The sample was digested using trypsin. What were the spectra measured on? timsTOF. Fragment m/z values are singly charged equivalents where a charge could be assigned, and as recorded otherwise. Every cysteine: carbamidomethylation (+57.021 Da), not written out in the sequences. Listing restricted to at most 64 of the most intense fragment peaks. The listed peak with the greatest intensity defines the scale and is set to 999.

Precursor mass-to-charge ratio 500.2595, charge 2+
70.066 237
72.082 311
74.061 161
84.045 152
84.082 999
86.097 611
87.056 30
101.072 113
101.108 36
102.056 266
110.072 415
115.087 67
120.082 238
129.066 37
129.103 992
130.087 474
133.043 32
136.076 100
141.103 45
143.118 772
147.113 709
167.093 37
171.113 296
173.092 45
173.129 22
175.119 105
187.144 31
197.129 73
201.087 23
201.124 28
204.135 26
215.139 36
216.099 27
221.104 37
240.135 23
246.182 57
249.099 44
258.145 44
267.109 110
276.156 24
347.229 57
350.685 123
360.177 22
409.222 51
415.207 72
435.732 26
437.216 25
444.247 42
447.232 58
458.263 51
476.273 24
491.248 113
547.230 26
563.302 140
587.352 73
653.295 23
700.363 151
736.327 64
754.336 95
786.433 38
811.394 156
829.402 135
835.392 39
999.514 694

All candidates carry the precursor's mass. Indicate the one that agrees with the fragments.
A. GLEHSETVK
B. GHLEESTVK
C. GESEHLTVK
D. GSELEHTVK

The peptide is GLEHSETVK (A).

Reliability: firm
Interpreted peaks: Imm-V 72.082, Imm-T 74.061, Imm-E-H2O 84.045, Imm-K-NH3 84.082, Imm-L/I 86.097, Imm-K 101.108, Imm-E 102.056, Imm-H 110.072, y1-H2O 129.103, y1-NH3 130.087, a2 143.118, y1 147.113, b2 171.113, int(TV-CO) 173.129, int(TV) 201.124, y2 246.182, int(EH-H2O) 249.099, int(EH) 267.109, y3 347.229, y6++ 350.685, a4 409.222, y7++ 415.207, b4 437.216, y4-H2O 458.263, y4 476.273, y5 563.302, b6 653.295, y6 700.363, b7-H2O 736.327, b7 754.336, y7-H2O 811.394, y7 829.402, b8-H2O 835.392, prec 999.514